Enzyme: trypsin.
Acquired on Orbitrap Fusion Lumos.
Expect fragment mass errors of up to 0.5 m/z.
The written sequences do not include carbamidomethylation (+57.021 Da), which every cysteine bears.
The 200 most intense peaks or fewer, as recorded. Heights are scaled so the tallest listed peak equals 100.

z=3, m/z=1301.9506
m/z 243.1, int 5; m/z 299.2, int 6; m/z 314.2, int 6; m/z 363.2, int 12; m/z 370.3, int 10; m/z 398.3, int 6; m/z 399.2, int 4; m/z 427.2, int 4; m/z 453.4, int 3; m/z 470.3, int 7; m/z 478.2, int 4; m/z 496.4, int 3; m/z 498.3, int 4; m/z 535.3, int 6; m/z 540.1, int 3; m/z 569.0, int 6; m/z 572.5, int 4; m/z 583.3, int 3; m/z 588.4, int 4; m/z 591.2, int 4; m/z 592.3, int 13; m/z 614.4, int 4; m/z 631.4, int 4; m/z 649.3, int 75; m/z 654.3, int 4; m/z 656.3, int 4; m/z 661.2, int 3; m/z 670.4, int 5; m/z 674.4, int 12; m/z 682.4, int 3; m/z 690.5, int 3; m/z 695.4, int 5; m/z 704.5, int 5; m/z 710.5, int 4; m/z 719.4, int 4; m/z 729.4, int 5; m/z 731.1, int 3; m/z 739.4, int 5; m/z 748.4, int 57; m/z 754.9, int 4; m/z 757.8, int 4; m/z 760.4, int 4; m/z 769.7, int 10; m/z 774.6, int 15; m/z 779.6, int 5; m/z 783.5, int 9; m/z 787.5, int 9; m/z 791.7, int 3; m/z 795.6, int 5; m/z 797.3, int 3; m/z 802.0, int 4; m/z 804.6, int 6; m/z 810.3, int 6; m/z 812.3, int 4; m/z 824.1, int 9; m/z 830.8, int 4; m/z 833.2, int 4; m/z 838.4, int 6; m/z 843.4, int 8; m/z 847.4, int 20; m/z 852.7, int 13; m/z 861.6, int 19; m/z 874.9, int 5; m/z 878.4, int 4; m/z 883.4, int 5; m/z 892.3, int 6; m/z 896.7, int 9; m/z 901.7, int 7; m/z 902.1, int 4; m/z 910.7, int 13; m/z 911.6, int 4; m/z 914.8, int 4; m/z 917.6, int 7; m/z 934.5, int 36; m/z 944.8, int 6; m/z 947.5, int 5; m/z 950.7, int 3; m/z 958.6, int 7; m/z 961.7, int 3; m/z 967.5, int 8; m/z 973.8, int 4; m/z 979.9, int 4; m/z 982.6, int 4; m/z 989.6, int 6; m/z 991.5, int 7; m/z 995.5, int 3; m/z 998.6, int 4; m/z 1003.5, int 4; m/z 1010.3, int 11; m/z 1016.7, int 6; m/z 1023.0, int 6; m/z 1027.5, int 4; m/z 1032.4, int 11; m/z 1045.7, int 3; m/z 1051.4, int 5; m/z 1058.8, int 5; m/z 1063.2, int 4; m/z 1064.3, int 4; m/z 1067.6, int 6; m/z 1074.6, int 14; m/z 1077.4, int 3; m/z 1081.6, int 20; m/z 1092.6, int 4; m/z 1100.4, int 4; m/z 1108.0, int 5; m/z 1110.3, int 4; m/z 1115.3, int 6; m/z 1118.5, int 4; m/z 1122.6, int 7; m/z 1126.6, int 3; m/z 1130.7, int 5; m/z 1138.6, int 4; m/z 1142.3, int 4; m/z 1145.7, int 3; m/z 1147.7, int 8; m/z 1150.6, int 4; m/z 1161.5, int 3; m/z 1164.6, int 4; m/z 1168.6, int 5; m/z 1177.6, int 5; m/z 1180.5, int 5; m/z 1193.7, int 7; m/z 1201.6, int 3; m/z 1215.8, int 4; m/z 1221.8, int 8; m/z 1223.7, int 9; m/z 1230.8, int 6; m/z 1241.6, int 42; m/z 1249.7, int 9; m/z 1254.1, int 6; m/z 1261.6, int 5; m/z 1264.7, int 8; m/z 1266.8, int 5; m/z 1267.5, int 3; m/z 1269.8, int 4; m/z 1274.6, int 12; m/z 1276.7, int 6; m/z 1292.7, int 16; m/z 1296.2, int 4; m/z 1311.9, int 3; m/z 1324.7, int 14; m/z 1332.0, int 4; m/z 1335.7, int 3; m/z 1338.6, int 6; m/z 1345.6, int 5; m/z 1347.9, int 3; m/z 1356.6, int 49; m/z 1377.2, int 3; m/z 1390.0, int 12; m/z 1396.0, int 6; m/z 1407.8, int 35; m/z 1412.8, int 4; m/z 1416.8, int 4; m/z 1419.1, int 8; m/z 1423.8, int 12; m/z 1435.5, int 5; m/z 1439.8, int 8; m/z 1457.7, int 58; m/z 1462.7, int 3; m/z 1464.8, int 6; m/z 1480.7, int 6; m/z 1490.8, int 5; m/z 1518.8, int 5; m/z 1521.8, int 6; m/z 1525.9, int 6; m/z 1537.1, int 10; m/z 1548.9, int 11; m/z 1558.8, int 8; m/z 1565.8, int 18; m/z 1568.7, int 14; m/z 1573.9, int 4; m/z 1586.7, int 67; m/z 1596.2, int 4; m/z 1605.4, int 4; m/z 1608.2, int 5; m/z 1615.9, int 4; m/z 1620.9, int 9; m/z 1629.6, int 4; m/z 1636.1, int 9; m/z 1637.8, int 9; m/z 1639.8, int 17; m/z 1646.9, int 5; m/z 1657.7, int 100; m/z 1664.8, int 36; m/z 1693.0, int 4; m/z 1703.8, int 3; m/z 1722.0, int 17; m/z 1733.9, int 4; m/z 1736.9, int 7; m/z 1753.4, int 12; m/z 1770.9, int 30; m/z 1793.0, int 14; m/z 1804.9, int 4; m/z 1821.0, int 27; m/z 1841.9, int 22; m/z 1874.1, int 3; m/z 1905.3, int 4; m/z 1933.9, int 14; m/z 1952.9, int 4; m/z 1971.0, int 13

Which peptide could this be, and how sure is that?
GALGVFEDERFADGTVGVLEAIAETDCFSVVGGGDTSR
How sure: 0.99

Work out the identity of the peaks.
b4 = 299.2, y3 = 363.2, a5 = 370.3, b5 = 398.3, y4 = 478.2, y5 = 535.3, y6 = 592.3, y7-H2O = 631.4, y7 = 649.3, b7 = 674.4, y8 = 748.4, b15++ = 783.5, y9 = 847.4, b17++ = 861.6, y10 = 934.5, b20++ = 1032.4, b21++ = 1067.6, b10 = 1074.6, y11 = 1081.6, y12 = 1241.6, b25++ or b12-H2O = 1274.6, b12 = 1292.7, y13 = 1356.6, b13 = 1407.8, y14 = 1457.7, b14 = 1464.8, b15 = 1565.8, y15-H2O = 1568.7, y15 = 1586.7, y16-H2O = 1639.8, b16-H2O = 1646.9, y16 = 1657.7, b16 = 1664.8, b17-H2O = 1703.8, b17 = 1722.0, y17 = 1770.9, a18 = 1793.0, b18 = 1821.0, y18 = 1841.9, b19 = 1933.9, y19 = 1971.0

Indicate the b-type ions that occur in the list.
b4, b5, b7, b10, b12, b13, b14, b15, b16, b17, b18, b19, b20 and b21.

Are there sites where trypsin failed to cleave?
The number of missed sites is 1: after R10.

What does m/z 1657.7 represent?
The peak at m/z 1657.7 is assigned to y16, which represents the last 16 residues (AETDCFSVVGGGDTSR), charge 1+.